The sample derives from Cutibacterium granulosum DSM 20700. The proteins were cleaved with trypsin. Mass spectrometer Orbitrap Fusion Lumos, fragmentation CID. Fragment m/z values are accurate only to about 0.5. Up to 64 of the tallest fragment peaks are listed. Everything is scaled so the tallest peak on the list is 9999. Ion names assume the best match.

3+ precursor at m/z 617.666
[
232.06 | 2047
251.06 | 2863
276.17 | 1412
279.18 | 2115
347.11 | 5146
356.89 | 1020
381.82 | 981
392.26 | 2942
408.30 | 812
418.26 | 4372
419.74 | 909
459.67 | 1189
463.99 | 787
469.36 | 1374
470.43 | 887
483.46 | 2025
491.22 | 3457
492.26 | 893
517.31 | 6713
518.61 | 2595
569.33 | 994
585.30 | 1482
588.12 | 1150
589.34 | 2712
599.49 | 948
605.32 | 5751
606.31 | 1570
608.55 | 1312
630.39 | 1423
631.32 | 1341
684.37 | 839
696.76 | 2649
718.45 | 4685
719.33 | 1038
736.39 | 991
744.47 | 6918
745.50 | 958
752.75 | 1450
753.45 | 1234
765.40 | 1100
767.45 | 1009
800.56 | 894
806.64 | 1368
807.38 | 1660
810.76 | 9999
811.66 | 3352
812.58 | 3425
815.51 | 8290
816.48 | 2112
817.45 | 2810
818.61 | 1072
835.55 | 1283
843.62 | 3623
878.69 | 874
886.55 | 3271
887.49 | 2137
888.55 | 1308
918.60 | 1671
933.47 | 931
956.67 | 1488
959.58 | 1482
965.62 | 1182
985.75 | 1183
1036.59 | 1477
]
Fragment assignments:
y5+ 605.32
y6+ 718.45
y7+ 815.51
y8+ 886.55
y9+ 985.75
y13++ 696.76
y14++ 753.45
y15++ 810.76
b2+ 232.06
b3+ 347.11
b5+ 517.31
b6+ 630.39
b7+ 767.45
b9++ 483.46
b10+ 1036.59
y3-NH3+ 392.26
y7++ or y11+++ 408.30
y5+ iso1 606.31
y6+ iso1 719.33
y7+ iso1 816.48
y8+ iso1 887.49
Top hit: AC[Carbamidomethyl]DIGLHVVAPIPVFDK 0.99
Calculated monoisotopic mass: 1849.9760 Da; Intensity explained: 47%; Bonds covered: 11 of 16; Protein: Glycosyltransferase, group 1 family protein (H641_03727, U1GGB8); Location: 693-709; Taxon: Cutibacterium granulosum; Precursor neutral mass: 1849.976 Da